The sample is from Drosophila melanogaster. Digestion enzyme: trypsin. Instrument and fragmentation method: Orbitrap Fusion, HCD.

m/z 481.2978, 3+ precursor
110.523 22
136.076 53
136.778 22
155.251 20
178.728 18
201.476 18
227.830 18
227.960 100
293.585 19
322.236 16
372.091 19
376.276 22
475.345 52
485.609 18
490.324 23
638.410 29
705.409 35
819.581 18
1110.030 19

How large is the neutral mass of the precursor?
Evaluating 3 × (m/z − 1.00728) gives 1440.872 Da.

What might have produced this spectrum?
  [+229.1629]-LFTNVYVK[+229.1629] (99%)

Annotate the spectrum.
136.076: imm(Y)
475.345: y2+
705.409: b4+
638.410: y3+
490.324: b2+
376.276: y1+

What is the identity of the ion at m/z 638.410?
The ion y3+ accounts for m/z 638.410: the last 3 residues (YVK), charge 1+.

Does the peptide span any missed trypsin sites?
Missed cleavages: none.

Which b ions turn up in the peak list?
b2 and b4.

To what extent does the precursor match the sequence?
Theory gives m/z 481.2988; the error is then -2.1 ppm.